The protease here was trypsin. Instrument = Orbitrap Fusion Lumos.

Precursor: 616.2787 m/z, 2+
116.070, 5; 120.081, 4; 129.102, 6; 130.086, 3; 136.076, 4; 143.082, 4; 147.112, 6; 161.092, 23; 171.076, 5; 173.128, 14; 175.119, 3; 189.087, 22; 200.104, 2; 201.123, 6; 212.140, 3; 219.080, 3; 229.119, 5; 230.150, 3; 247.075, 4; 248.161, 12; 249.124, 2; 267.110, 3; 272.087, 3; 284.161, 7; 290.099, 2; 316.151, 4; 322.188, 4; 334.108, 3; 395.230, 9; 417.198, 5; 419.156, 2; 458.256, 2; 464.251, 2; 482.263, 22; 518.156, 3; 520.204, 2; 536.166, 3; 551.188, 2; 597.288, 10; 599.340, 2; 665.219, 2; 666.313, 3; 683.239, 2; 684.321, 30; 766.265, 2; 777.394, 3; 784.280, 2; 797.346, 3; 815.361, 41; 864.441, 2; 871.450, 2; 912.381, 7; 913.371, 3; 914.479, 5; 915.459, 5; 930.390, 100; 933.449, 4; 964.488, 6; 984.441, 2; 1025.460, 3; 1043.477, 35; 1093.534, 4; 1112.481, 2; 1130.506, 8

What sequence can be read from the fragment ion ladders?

Precursor m/z = 616.2787, charge = 2+, neutral mass = 1230.543 Da.

y ions, from the C-terminus, starting at water plus a proton (19.018):
y1 147.112: +128.094 = K
y2 248.161: +101.049 = T
y3 395.230: +147.069 = F
y4 482.263: +87.033 = S
y5 597.288: +115.025 = D
y6 684.321: +87.033 = S
y7 815.361: +131.040 = M
y8 930.390: +115.029 = D
y9 1043.477: +113.087 = L/I
y10 1130.506: +87.029 = S
Gap from the last y ion to MH+: 101.04 = T

b ladder, starting at 1.007 for a proton, read from the N-terminus:
b2 189.087: +188.080 = perhaps G + M, or S + T (order unknown)
b4 417.198: +228.111 = perhaps D + L/I, or E + V, or M + P (order unknown)

Sequence matched: TSIDMSDSFTK (theoretical mass 1230.544 Da). The masses do not tell L from I, so that choice is not read from the ladders.

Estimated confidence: near certain, 99%
Assignments:
120.081,immonium F
129.102,y1-H2O+
130.086,y1-NH3+
147.112,y1+
161.092,a2+
171.076,b2-H2O+
173.128,internal SI-CO
189.087,b2+
201.123,internal SI
219.080,internal MS
229.119,internal ID
230.150,y2-H2O+
247.075,internal DM
248.161,y2+
249.124,internal FT
272.087,internal SDS-H2O
284.161,b3-H2O+
290.099,internal SDS
316.151,internal SID
334.108,internal DMS
395.230,y3+
417.198,b4+
464.251,y4-H2O+
482.263,y4+
597.288,y5+
666.313,y6-H2O+
684.321,y6+
797.346,y7-H2O+
815.361,y7+
912.381,y8-H2O+
930.390,y8+
1025.460,y9-H2O+
1043.477,y9+
1130.506,y10+